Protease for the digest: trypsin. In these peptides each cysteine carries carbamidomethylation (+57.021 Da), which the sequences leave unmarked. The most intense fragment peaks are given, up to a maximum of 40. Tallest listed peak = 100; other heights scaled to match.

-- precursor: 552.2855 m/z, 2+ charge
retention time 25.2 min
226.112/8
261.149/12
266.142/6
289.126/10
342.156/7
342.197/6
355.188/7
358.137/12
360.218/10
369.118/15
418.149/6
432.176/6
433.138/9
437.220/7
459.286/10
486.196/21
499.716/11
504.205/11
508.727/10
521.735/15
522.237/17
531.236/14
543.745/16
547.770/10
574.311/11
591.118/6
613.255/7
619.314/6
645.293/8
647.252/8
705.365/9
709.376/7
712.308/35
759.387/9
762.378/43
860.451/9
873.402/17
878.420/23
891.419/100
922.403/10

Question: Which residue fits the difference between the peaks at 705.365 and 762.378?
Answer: The gap equals 57.013 and corresponds to glycine (G), which has a residue mass of 57.021.

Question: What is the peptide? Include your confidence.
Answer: VIEGMDVVNK
Reliability: 0.99

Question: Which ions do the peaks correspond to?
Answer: [(261.149, "y2"), (342.197, "b3"), (360.218, "y3"), (433.138, "int. EGMD"), (459.286, "y4"), (574.311, "y5"), (645.293, "b6"), (705.365, "y6"), (762.378, "y7"), (873.402, "y8-H2O"), (891.419, "y8")]

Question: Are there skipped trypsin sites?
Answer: Count: 0.

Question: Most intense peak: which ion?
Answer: m/z 891.419 is due to y8, that is, the last 8 residues (EGMDVVNK), charge 1+.

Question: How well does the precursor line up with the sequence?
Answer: Theoretical m/z = 552.2919, thus error = -11.6 ppm.

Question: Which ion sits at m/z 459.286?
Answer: m/z 459.286 is assigned as y4, that is, the last 4 residues (VVNK), charge 1+.